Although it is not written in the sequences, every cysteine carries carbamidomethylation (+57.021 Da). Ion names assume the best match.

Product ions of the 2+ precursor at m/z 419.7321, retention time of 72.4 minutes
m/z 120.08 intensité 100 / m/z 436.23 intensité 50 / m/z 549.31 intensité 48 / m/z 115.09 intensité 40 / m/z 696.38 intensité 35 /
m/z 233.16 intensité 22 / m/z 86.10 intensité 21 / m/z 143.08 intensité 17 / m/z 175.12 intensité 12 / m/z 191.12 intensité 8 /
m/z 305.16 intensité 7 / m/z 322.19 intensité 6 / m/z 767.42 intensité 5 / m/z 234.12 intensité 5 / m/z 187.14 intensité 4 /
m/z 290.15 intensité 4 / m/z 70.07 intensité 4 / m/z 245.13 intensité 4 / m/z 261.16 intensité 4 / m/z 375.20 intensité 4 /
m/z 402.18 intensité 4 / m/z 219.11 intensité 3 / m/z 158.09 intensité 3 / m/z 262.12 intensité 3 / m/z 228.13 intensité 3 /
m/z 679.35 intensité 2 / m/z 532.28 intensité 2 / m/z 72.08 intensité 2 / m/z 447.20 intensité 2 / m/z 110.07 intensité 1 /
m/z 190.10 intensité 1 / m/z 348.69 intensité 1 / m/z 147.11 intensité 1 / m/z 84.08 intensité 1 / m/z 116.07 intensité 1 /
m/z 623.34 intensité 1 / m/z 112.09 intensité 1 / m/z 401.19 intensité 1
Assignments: {"immonium F": 120.08, "y3": 436.23, "y4": 549.31, "a2": 115.09, "y5": 696.38, "internal-FI-CO": 233.16, "immonium L/I": 86.10, "b2": 143.08, "y1": 175.12, "internal-AF-CO": 191.12, "y2-NH3": 305.16, "y2": 322.19, "y6": 767.42, "internal-NF-CO": 234.12, "b3": 290.15, "internal-FI": 261.16, "internal-FIN": 375.20, "internal-AF": 219.11, "y1-NH3": 158.09, "internal-NF": 262.12, "internal-IN": 228.13, "y5-NH3": 679.35, "y4-NH3": 532.28, "y5++": 348.69, "immonium R-NH3": 112.09}
ID: AAFINFR (prob. 99%)
Share of listed intensity explained: 94%; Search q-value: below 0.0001; Precursor neutral mass: 837.450 Da; Order taken from the database: none

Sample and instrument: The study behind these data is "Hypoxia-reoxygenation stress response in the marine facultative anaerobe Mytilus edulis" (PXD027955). The material is from Mytilus edulis. Sample conditions: material: digestive gland mitochondria; extract: phosphoprotein enrichment; treatment: normoxic control. Digestion was done with trypsin. Which instrument? Q Exactive.